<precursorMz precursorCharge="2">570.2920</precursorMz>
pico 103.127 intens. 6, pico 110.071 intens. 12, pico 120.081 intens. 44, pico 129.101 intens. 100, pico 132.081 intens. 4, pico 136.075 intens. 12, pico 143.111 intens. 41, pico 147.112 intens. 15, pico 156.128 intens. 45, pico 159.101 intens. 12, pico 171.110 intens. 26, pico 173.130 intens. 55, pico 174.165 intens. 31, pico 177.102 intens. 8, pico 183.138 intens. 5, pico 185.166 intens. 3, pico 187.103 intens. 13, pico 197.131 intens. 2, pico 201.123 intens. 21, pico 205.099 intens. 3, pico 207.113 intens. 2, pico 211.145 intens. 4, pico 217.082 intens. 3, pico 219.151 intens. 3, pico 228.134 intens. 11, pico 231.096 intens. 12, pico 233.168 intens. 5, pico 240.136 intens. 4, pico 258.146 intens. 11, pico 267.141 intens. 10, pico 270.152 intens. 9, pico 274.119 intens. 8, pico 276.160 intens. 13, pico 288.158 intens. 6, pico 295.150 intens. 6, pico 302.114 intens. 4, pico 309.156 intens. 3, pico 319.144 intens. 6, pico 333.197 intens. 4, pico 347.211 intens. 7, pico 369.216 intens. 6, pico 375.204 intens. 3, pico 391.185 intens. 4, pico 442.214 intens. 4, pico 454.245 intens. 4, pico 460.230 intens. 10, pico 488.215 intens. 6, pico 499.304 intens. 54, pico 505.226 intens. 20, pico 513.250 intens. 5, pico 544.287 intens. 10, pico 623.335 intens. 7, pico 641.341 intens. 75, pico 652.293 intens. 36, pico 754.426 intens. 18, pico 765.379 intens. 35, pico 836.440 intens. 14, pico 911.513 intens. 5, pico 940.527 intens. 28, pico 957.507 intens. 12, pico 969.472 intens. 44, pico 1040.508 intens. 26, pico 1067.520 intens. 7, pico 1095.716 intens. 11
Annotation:
- 147.112: y1 +K
- 276.160: y2 +E
- 391.185: y3 +D
- 505.226: y4 +N
- 652.293: y5 +F
- 765.379: y6 +L
- 969.472: y8 +GF
- 1040.508: y9 +A
- 171.110: b2 +VA
- 228.134: b3 +G
- 375.204: b4 +F
- 129.101: y1-H2O
- 258.146: y2-H2O
- 347.211: a4
- 120.081: imm F
Best hit: VAGFLFNDEK
Match confidence: near certain, 99%
Mods: none; Chemical formula: C53H78N12O16; Theoretical neutral mass: 1138.5659 Da; Mass error: +3.1 ppm; Intensity explained: 38%; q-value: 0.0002; Order not shown by the fragments: none

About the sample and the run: Proteins were digested with trypsin.